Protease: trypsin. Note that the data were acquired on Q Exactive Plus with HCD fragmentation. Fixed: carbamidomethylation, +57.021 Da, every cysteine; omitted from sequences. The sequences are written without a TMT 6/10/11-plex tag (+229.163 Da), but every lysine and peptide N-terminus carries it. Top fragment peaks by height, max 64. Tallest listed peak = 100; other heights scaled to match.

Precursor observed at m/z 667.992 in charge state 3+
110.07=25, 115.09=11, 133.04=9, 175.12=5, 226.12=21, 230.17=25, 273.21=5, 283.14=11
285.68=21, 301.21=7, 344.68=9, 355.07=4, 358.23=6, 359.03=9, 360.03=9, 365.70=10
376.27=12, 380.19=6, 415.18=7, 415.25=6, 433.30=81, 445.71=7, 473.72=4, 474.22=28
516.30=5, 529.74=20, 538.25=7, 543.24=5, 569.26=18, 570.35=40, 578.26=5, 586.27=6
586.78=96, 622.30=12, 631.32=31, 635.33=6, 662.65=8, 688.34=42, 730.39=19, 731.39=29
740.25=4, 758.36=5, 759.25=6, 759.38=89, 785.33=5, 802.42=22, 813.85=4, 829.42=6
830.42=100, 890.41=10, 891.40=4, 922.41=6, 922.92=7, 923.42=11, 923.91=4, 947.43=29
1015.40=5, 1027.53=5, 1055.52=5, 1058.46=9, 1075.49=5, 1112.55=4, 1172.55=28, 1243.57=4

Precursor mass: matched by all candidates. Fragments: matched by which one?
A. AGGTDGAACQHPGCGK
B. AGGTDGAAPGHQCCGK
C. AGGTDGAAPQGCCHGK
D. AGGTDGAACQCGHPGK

Pick C, AGGTDGAAPQGCCHGK. Matched ions (b and y): 16 for A, 18 for B, 28 for C and 16 for D.

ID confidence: 99%
Explained peaks: 376.27: y1, 433.30: y2, 570.35: y3, 285.68: y3^2, 730.39: y4, 365.70: y4^2, 890.41: y5, 445.71: y5^2, 947.43: y6, 474.22: y6^2, 1075.49: y7, 538.25: y7^2, 1172.55: y8, 586.78: y8^2, 1243.57: y9, 622.30: y9^2, 301.21: b1, 358.23: b2, 415.25: b3, 516.30: b4, 631.32: b5, 688.34: b6, 759.38: b7, 830.42: b8, 1055.52: b10, 1112.55: b11, 785.33: b14^2, 813.85: b15^2, 1058.46: y7-NH3, 529.74: y7-NH3^2, 578.26: y8-NH3^2, 273.21: a1, 731.39: a7, 802.42: a8, 1027.53: a10, 226.12: int. PQ, 283.14: int. PQG, 110.07: imm(H), 133.04: imm(C(cam)), 230.17: tag ion